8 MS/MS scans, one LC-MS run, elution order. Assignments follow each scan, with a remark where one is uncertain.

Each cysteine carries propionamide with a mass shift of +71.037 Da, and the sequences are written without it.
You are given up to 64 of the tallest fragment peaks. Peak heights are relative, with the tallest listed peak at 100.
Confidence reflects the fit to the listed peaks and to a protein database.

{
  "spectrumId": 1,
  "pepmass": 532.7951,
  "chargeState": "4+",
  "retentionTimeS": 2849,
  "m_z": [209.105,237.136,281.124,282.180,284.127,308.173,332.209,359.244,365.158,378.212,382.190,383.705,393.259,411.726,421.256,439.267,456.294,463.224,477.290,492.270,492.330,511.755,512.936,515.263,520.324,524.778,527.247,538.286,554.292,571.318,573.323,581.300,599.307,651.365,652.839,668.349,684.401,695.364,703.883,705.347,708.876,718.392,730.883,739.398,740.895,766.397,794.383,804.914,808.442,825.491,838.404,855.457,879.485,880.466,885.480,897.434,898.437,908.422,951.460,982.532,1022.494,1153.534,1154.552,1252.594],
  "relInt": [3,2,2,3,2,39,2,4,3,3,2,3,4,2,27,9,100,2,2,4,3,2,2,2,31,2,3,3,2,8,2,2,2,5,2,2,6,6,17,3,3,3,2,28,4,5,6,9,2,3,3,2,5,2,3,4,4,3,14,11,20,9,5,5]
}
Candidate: AHVIVMAAT(-h2o)NRPNSIDPALR [0.85]
Modified residues: dehydration on T9
Precursor mass error: +6.6 ppm
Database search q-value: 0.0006
Protein match: Transitional endoplasmic reticulum ATPase (VCP, P55072)
Location: 339-358
Neutral mass: 2127.151 Da
Peaks accounted for: y3 359.24, y4 456.29, y5 571.32, y6 684.40, y8 885.48, y9 982.53, y12^2 668.35, y13^2 703.88, y14^2 739.40, y15^2 804.91, b2 209.11, b3 308.17, b4 421.26, b5 520.32, b6 651.37, y4-17 439.27, y5-17 554.29, y13-17^2 695.36, y14-17^2 730.88, a4 393.26, a5 492.33, int(HV) 237.14, int(PAL) 282.18, int(PNSID) 527.25

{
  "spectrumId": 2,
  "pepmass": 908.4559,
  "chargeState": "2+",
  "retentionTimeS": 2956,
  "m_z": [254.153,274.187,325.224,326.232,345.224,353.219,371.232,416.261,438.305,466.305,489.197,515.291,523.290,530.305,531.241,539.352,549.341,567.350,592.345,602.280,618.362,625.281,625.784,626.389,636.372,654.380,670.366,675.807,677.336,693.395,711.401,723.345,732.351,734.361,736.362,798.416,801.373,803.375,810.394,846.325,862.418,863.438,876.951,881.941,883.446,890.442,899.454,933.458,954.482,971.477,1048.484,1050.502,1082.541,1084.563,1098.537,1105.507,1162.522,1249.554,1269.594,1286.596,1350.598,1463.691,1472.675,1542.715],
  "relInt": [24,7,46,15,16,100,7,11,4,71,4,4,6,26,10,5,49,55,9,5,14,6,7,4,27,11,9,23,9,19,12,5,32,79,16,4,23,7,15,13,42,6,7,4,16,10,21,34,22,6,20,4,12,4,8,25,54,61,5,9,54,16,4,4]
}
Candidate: (fo)-AIGVLTSGGDAQGMNAAVR [0.35]
Neutral mass: 1814.897 Da
Peaks accounted for: y2 274.19, y3 345.22, y4 416.26, y5 530.31, b7 670.37, b10 899.45, b12 1098.54, b14 1286.60, b17 1542.72, b14-17 1269.59

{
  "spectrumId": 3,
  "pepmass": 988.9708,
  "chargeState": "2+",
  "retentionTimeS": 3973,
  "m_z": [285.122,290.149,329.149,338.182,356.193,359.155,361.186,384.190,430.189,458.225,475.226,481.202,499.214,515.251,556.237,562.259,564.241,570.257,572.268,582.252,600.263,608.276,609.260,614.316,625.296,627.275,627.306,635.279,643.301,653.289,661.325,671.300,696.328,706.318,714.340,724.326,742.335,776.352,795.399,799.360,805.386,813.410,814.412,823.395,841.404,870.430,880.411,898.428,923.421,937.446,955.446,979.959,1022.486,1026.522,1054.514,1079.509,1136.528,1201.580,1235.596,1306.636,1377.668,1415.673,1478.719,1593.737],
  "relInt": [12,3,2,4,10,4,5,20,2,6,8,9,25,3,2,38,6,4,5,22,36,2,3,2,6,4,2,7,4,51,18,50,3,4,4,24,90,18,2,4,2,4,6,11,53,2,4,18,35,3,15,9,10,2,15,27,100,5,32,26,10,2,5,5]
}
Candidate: GT(-h2o)GGVDTAAVSGVFDVSNADR [0.15]; alternatively GT(-h2o)GGVDTAAVGSVFDVSNADR [0.10]; alternatively GTGGVDT(-h2o)AAVGSVFDVSNADR [0.05]
Neutral mass: 1975.927 Da
Peaks accounted for, assuming the first: y2 290.15, y3 361.19, y4 475.23, y5 562.26, y6 661.33, y7 776.35, y8 923.42, y9 1022.49, y10 1079.51, b7 570.26, b11 898.43, b12 955.45, b13 1054.51, b14 1201.58, b16 1415.67, b11-18 880.41, b12-18 937.45, a11 870.43, a13 1026.52, parent-18^2 979.96, int(DTAA) 359.16

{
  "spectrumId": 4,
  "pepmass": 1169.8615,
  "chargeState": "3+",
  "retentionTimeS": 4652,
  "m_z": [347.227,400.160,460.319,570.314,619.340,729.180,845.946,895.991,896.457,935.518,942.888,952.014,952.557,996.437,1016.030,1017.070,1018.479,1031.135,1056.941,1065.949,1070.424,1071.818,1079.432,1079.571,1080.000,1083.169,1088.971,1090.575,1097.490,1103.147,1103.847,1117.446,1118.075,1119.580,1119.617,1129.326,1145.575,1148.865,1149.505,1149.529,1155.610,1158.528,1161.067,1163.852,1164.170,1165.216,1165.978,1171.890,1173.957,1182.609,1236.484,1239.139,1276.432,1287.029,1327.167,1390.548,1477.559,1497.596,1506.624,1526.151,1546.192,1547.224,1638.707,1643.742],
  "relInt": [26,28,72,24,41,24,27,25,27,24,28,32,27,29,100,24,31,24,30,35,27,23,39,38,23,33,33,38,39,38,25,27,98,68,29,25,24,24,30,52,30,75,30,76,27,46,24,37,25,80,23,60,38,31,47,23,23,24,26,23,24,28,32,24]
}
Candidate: ECENCDCLQGFQLTHSLGGGTGSGM(ox)GTLLISK, carrying a sodium ion in place of a proton (+21.982 Da) at an undetermined site [0.40]
Neutral mass: 3506.563 Da
Peaks accounted for: y3 347.23, y4 460.32, y9 935.52, y11 1079.57, y20^2 952.01, y21^2 1016.03, y23^2 1118.08, b23^2 1287.03, b17-17^2 1070.42, parent-18^3 1163.85, parent-17^3 1164.17

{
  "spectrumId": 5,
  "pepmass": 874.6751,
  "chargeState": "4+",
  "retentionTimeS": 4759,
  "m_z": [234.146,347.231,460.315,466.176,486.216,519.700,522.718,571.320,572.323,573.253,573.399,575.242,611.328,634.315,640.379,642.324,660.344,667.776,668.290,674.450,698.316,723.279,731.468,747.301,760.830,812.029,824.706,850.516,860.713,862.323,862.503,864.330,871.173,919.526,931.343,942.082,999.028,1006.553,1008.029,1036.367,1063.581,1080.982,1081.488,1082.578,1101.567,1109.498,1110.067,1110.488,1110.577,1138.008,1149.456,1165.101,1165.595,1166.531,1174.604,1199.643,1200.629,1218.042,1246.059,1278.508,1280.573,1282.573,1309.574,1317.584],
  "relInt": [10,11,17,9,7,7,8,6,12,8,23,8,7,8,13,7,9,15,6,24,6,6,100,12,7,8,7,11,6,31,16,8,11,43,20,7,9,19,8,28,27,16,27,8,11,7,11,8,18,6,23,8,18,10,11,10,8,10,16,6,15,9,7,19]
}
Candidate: (fo)-KEAESCDCLQGFQLTHSLGGGTGSGMGTLLISK [0.45]; alternatively (fo)-KEAESCDCLQGFQLTHSLGGGTGSGMGTLLLSK [0.45]
Mass alone cannot separate the I and L versions.
Neutral mass: 3494.671 Da
Peaks accounted for, assuming the first: y2 234.15, y3 347.23, y4 460.32, y5 573.40, y6 674.45, y7 731.47, y8 862.50, y9 919.53, y10 1006.55, y11 1063.58, y13^2 611.33, y21^2 1008.03, y23^2 1110.07, b4 486.22, b5 573.25, b6 747.30, b7 862.32, b8 1036.37, b9 1149.46, b9^2 575.24, b11^2 667.78, b18^2 1080.98, b19^2 1109.50, b20^2 1138.01, b21^2 1166.53, b25^2 1317.58, y21-18^2 999.03, y23-17^2 1101.57, y24-18^2 1165.10, y24-17^2 1165.60, b24-17^2 1280.57, b18^2 13C 1081.49, y23^2 13C 1110.58

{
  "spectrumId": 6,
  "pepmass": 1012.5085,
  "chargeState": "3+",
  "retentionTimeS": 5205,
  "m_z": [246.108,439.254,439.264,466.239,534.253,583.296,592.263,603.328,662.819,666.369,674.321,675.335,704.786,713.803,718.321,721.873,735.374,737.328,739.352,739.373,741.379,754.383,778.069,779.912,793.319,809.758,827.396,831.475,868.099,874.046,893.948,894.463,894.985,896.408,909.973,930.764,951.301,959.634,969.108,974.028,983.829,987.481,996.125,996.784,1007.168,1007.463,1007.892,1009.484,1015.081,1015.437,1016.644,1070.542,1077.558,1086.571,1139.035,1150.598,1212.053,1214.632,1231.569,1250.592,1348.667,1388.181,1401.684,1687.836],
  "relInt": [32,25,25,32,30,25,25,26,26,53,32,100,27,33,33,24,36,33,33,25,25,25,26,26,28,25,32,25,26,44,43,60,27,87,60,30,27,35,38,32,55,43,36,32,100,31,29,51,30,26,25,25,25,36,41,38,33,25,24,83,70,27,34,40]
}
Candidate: YASICQQN(deam)GIVPIVEPEILPDGDHDLK [0.50]; alternatively YASICQQNGIVPIVEPEILPDGDHDLK via the M+1 peak [0.05]
Neutral mass: 3034.504 Da
Peaks accounted for, assuming the first: y8 896.41, y9 1009.48, y12 1348.67, y13^2 739.35, y16^2 893.95, b6 737.33, b15 1687.84, y20-17^2 1077.56, b11-18 1231.57

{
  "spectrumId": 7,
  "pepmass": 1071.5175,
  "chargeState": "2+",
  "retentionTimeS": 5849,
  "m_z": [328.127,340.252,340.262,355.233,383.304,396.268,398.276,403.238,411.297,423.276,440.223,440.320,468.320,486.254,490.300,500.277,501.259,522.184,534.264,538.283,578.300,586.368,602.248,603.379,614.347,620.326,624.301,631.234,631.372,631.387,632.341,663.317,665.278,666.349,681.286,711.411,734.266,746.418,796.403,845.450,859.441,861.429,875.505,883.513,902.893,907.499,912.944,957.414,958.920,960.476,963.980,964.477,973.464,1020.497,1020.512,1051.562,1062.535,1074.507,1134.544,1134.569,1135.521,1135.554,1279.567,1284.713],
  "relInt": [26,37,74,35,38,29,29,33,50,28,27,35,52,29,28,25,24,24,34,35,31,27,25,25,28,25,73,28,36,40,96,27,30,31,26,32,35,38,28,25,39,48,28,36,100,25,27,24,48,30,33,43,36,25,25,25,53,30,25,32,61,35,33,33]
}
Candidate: LLLAGYDDFNCN(deam)VWDALK [0.65]; alternatively LLLAGYDDFN(deam)CNVWDALK [0.25]
The site of the modification is ambiguous.
Protein match: Guanine nucleotide-binding protein G(I)/G(S)/G(T) subunit beta-1 (GNB1, P62873)
Location: 284-301
Neutral mass: 2141.020 Da
Peaks accounted for, assuming the first: y5 632.34, y8 1020.50, y9 1134.54, b3 340.26, b4 411.30, b5 468.32, b6 631.39, b7 746.42, b8 861.43, b11-17 1279.57, a4 383.30, parent-18^2 1062.54, y9 13C 1135.55

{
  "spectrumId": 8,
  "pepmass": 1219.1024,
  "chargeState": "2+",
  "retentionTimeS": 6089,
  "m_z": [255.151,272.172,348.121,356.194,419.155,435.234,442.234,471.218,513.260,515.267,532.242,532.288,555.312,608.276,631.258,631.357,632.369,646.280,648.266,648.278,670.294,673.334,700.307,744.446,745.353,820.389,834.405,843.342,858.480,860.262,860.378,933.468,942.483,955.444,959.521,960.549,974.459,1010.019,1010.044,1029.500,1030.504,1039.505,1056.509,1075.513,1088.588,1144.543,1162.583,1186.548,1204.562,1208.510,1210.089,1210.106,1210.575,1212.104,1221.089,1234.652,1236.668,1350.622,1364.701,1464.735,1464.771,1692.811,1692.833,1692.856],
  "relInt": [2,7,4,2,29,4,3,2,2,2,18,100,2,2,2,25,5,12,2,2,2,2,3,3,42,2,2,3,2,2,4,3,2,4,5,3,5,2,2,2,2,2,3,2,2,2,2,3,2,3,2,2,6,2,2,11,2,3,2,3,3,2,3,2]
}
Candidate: (fo)-FDGALNVDLTEFQTNLVPYPR [0.90]
Modified residues: formylation on the N-terminus
Precursor mass error: -2.4 ppm
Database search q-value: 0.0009
Neutral mass: 2436.190 Da
Peaks accounted for: y2 272.17, y3 435.23, y4 532.29, y5 631.36, y6 744.45, y7 858.48, y8 959.52, y10 1234.65, y12 1464.74, y14 1692.86, y17^2 1010.02, b3 348.12, b4 419.16, b5 532.24, b6 646.28, b7 745.35, b8 860.38, b12 1350.62, y4-17 515.27, b8-17 843.34, b9-18 955.44, b10-18 1056.51, parent-18^2 1210.11, parent-17^2 1210.58, int(GALN) 356.19

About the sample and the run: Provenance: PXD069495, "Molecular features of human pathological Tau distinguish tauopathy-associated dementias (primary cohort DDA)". This sample is of Homo sapiens origin. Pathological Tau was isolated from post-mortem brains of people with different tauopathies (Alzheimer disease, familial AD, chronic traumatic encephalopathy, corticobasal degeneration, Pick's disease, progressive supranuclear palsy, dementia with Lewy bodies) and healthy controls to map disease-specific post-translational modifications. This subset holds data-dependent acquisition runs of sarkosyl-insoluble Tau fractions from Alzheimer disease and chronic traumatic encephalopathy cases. Proteins were cut into peptides with trypsin. These spectra were measured on timsTOF Pro.